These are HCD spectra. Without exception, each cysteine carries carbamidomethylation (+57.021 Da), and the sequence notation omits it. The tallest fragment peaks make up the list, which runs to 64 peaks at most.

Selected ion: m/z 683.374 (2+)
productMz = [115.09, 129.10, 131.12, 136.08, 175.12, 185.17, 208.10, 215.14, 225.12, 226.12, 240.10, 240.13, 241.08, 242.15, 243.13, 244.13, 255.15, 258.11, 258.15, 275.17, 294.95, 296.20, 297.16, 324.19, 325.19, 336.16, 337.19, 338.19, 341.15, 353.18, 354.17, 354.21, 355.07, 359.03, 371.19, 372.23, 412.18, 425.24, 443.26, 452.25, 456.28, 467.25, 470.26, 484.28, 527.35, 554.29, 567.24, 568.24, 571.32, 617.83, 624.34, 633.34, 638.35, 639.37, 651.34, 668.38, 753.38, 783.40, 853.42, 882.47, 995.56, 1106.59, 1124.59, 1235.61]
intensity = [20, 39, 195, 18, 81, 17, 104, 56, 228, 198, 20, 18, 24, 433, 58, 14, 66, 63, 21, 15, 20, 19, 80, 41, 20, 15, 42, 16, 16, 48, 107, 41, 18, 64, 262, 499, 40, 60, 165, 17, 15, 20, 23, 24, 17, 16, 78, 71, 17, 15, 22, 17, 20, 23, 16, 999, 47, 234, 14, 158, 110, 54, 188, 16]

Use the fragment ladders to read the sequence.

Converting the precursor at m/z 683.374 (2+) to neutral mass gives 1364.733 Da.

The y series goes from the C-terminus, and its starting value is water plus a proton (19.018):
y2 275.17: +256.15 = possibly K + Q
y3 372.23: +97.06 = P
y4 443.26: +71.03 = A
y5 571.32: +128.06 = Q
y6 668.38: +97.06 = P
y7 783.40: +115.02 = D
y8 882.47: +99.07 = V
y9 995.56: +113.09 = L/I
y10 1124.59: +129.03 = E
Delta mass, final y ion to intact peptide (MH+): 241.15 = possibly L/I + Q

Start at 1.007 (a proton) and follow the b series from the N-terminus:
b2 242.15: +241.14 = possibly L/I + Q
b3 371.19: +129.04 = E
b4 484.28: +113.09 = L/I

Reading, N- to C-terminus: [241.14]ELVDPQAP[256.15] (unresolved stretches are given as masses). L = Leu or Ile.

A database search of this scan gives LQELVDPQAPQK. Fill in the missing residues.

LQ accounts for the 241.14 gap (calc. 241.143).
QK accounts for the 256.15 gap (calc. 256.154).
Its calculated mass is 1364.730 Da, and the precursor gives 1364.733.

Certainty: high
Labelled peaks: y6 (668.38), y3 (372.23), b2 (242.15), b3 (371.19), y7 (783.40), b2-NH3 (225.12), PQ internal (226.12), y10 (1124.59), y4 (443.26), y8 (882.47), y9 (995.56), b3-NH3 (354.17), PQA internal (297.16), QE internal (258.11), LVDP internal (425.24), EL internal (243.13), EL-CO internal (215.14), y10-H2O (1106.59), b3-H2O (353.18), y3-H2O (354.21), DPQA internal (412.18), y1-H2O (129.10), b4 (484.28), QELV internal (470.26), y2-NH3 (258.15), b4-NH3 (467.25), QE-H2O internal (240.10), y5 (571.32), DPQ internal (341.15), y6-NH3 (651.34), y11-H2O++ (617.83), a4 (456.28), y2 (275.17)